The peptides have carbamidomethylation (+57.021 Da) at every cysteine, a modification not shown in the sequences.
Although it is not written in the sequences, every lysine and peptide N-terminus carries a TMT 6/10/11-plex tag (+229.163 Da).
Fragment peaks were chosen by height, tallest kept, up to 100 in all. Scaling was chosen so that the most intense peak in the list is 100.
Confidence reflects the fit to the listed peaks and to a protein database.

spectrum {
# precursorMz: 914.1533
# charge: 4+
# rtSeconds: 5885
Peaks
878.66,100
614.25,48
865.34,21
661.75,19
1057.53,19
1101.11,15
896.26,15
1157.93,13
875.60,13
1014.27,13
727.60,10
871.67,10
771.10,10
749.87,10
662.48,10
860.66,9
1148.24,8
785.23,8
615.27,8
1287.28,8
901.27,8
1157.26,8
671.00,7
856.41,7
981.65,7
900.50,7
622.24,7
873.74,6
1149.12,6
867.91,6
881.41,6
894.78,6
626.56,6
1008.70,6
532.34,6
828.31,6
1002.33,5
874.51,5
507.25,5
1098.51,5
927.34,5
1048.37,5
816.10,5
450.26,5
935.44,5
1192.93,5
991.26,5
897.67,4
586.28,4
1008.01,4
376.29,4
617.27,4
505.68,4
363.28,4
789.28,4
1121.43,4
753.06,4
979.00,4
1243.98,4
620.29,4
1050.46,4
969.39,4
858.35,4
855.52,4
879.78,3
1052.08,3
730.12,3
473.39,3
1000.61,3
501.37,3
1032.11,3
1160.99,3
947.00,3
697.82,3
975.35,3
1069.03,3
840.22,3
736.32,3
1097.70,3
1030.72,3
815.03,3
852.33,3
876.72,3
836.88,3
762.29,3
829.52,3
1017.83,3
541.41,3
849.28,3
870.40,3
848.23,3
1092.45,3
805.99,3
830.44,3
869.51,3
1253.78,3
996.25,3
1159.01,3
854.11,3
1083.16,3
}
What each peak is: y3 363.28 | y4 450.26 | y5 507.25 | y6 622.24 | y10 1148.24 | y14 2+ 785.23 | y18 2+ 1014.27 | y19 2+ 1057.53 | y20 2+ 1101.11 | y21 2+ 1157.93 | y24 2+ 1287.28 | b3 501.37 | b4 614.25 | b13 2+ 727.60 | b14 2+ 771.10 | b16 2+ 878.66 | y10-H3PO4 1050.46 | b4 isotope 615.27 | y10 isotope 1149.12
Peptide candidates:
#1 DVGLPPDSASTALSSELESSSFVDS[Phospho]DEDGSTSR, 80%
#2 DVGLPPDSASTALSSELESS[Phospho]SFVDSDEDGSTSR, 5%
#3 DVGLPPDSASTALSSELESSS[Phospho]FVDSDEDGSTSR, 5%

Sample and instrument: In terms of species, the sample is from Homo sapiens. Sample conditions: strain: HEK293T; material: cells; extract: phosphopeptide enrichment (Fe-NTA); fraction: 4. Digest: trypsin. Acquired on Orbitrap Fusion Lumos with CID. Fragments were measured at unit resolution, so match them within 0.5 m/z.